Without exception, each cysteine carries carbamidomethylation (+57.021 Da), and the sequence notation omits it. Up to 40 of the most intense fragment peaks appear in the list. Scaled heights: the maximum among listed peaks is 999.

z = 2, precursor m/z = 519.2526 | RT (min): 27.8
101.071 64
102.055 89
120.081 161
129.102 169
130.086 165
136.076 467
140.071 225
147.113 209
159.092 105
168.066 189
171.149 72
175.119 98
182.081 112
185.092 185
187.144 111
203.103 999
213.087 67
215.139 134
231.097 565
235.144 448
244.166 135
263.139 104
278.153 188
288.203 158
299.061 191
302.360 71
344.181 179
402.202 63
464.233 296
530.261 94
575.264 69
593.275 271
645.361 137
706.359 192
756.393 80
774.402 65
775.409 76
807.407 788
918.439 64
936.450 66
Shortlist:
* TETLEWMK | confident
Modified residues: none | Precursor mass error: +0.7 ppm | Intensity explained: 61% | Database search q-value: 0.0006 | Observed mass: 1036.491 Da | Stretches of unproven order: none
Ion assignments:
  102.055 imm. E
  129.102 y1-H2O
  130.086 y1-NH3
  147.113 y1
  159.092 imm. W
  187.144 int(TL-CO)
  203.103 a2
  213.087 b2-H2O
  215.139 int(TL)
  231.097 b2
  278.153 y2
  344.181 int(ETL)
  464.233 y3
  530.261 int(TLEW)
  575.264 y4-H2O
  593.275 y4
  706.359 y5
  807.407 y6
  918.439 y7-H2O
  936.450 y7

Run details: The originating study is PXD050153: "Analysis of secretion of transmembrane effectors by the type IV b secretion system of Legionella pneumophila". Sampled organism(s): Legionella pneumophila. The study asks how transmembrane-domain effectors of Legionella pneumophila are secreted by the type IVb (Dot/Icm) secretion system. Bacterial crude membranes were separated on a sucrose density gradient into 12 fractions, and fractions were analysed by in-gel digestion and LC-MS/MS to profile effector localisation. Some inner membrane samples were urea-extracted before analysis. Enzyme used for proteolysis: trypsin. These are HCD spectra acquired on Q Exactive.